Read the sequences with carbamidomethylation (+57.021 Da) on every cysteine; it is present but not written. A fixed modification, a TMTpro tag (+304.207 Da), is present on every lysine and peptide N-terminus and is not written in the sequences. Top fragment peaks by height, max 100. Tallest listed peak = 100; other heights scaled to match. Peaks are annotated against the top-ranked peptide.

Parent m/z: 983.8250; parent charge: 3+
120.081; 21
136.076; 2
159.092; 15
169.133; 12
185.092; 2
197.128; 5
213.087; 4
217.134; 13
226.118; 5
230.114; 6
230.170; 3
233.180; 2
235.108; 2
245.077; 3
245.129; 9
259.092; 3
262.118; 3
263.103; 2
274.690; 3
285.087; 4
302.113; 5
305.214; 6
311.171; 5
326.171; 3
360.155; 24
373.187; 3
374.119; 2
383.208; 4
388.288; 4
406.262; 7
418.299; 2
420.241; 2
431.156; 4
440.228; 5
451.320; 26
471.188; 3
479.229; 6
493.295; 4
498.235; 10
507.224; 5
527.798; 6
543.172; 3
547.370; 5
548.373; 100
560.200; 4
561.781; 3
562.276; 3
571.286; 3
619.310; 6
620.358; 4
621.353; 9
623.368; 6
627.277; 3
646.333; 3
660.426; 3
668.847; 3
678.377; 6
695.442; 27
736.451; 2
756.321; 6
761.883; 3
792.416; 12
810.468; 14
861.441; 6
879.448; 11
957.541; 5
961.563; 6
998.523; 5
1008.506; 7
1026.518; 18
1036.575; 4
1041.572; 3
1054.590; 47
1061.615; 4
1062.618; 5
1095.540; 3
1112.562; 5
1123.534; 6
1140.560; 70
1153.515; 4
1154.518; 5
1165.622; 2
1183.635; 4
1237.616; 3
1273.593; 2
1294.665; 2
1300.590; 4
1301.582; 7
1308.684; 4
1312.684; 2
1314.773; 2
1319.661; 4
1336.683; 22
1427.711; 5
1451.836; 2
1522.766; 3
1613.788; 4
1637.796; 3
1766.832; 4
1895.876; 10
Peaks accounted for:
y1 +K	451.320
y2 +P	548.373
y2++	274.690
y3 +F	695.442
y4 +D	810.468
y5 +F	957.541
y6 +P	1054.590
y6++	527.798
y7 +E	1183.635
y8 +E	1312.684
y9 +D	1427.711
y10 +W	1613.788
b1 +T	406.262
b2 +S	493.295
b3 +Q	621.353
b4 +G	678.377
b5 +N	792.416
b6 +S	879.448
b7 +F	1026.518
b8 +N	1140.560
b9 +P	1237.616
b10 +V	1336.683
b11 +W	1522.766
b12 +D	1637.796
b13 +E	1766.832
b14 +E	1895.876
y6-H2O	1036.575
y7-H2O	1165.622
y8-H2O	1294.665
b6-H2O	861.441
b7-H2O	1008.506
b8-NH3	1123.534
b10-NH3	1319.661
a7	998.523
a8	1112.562
a10	1308.684
internal PV-CO	169.133
internal PV	197.128
internal PF-CO	217.134
internal SF	235.108
internal DE	245.077
internal PF	245.129
internal EE	259.092
internal FN	262.118
internal FD	263.103
internal WD	302.113
internal NPV	311.171
internal PFD	360.155
internal DEE	374.119
internal PVW	383.208
internal WDE	431.156
internal PVWD	498.235
internal PFDF	507.224
internal WDEE	560.200
internal PVWDE	627.277
internal PVWDEE	756.321
F immonium	120.081
W immonium	159.092
intact tag	305.214
Proposed peptides:
1. TSQGNSFNPVWDEEPFDFPK 0.99
Modified residues: only the fixed ones
Monoisotopic mass: 2948.4478 Da
Explained intensity: 81%
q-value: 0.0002
From protein: 1-phosphatidylinositol 4,5-bisphosphate phosphodiesterase beta-3 (Plcb3, P51432)
Neutral mass: 2948.453 Da
Order taken from the database: none

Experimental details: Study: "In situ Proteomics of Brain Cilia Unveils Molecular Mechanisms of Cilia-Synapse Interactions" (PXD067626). The sample derives from Mus musculus. Recorded for this sample: extract: streptavidin-enriched biotinylated proteins; fraction: fraction 5. Proteins were cut into peptides with trypsin. The method of fragmentation was HCD.